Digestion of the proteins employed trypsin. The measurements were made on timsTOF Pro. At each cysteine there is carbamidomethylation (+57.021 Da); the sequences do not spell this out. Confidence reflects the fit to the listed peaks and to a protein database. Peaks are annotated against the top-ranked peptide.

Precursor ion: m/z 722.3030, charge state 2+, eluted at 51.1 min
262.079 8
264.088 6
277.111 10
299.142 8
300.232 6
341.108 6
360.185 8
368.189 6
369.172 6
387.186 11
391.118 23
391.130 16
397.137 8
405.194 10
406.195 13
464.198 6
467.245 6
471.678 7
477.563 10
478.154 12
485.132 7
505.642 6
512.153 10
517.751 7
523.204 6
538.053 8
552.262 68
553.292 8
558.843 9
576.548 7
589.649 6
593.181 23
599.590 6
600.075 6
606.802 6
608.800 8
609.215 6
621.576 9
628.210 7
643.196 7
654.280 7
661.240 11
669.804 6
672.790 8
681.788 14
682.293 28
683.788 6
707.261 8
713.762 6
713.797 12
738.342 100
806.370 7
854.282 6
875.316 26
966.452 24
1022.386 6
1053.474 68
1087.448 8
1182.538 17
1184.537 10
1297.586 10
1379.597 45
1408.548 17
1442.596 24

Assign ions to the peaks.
{"405.19": "y3+ +EEK", "552.26": "y4+ +F", "738.34": "y5+ +W", "966.45": "y7+ +DI", "1053.47": "y8+ +S", "1182.54": "y9+ +E", "262.08": "b2+ +M[Oxidation]N", "391.13": "b3+ +E", "478.15": "b4+ +S", "593.18": "b5+ +D", "387.19": "y3-H2O+", "875.32": "b7-NH3+", "1022.39": "b8-NH3+", "713.80": "p-NH3++"}

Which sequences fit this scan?
  M[Oxidation]NESDIWFEEK (99%)

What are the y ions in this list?
y3, y4, y5, y7, y8 and y9.

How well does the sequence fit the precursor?
The deviation from the calculated m/z of 722.3085 is -7.6 ppm.

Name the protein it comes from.
Sorting nexin-1 (SNX1, Q05B62), residues 302 to 312.

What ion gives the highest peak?
m/z 738.342 is labelled y5+, which refers to the last 5 residues (WFEEK), charge 1+.